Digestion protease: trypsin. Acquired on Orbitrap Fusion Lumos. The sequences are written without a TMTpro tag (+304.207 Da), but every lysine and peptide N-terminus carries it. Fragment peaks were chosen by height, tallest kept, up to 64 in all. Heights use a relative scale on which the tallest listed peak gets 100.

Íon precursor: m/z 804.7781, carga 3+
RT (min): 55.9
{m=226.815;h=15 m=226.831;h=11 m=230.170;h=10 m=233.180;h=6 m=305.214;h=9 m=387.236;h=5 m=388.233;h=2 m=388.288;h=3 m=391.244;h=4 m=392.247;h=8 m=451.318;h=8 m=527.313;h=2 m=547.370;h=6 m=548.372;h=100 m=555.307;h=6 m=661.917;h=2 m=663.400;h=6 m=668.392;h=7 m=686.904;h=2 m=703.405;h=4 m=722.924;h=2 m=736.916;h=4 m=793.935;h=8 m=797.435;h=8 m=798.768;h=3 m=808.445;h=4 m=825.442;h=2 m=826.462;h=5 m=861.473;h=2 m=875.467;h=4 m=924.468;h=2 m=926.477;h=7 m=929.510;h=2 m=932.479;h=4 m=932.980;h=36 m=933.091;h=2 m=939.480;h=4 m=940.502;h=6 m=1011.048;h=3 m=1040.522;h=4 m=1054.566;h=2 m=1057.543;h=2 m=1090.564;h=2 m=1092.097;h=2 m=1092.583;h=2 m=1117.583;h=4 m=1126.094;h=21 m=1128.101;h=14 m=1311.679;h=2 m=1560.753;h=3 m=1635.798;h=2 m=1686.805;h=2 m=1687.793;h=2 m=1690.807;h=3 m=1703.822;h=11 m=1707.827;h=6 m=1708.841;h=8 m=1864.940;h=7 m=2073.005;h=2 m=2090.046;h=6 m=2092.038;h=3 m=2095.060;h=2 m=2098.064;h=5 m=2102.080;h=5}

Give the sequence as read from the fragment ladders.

The precursor, m/z 804.7781 with charge state 3+, has neutral mass 2411.312 Da.

Stepping through the y ions from the C-terminus, beginning from water plus a proton (19.018):
y1 451.318: +432.300 = K(+304.21)
y2 548.372: +97.054 = P
y3 663.400: +115.028 = D
y4 826.462: +163.062 = Y
y5 940.502: +114.040 = N
From the final y ion to the whole peptide (MH+): 1471.82 = a gap (residues unknown)

Stepping through the b ions from the N-terminus, beginning from a proton (1.007):
b1 392.247: +391.240 = S with the terminal +304.21
b2 555.307: +163.060 = Y
b3 668.392: +113.085 = L/I
b4 797.435: +129.043 = E
b5 926.477: +129.042 = E
b6 1040.522: +114.045 = N
b ion 1864.940: +824.418 = a gap (residues unknown)
Delta mass, final b ion to full peptide (MH+ minus water): 529.37 = a gap (could be K(+304.21) + P, in either order)

Between the cleavages of b 1040.522 and y 940.502, by the precursor mass: 432.30 = K(+304.21)

Match = SYLEENKNYDPK, mass (calc.) = 2411.315 Da. The ladders do not distinguish L from I.

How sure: 99%
Explained peaks:
548.372  y2
932.980  b10++
305.214  intact tag
392.247  b1
797.435  b4
451.318  y1
793.935  b8++
668.392  b3
1864.940  b10
926.477  b5
663.400  y3
940.502  y5
555.307  b2
826.462  y4
736.916  b7++
1040.522  b6
808.445  y8++
875.467  b9++
798.768  parent-H2O+++
1011.048  y11++
527.313  a2
924.468  b10-NH3++
825.442  internal KNYD
686.904  y6++
929.510  y10++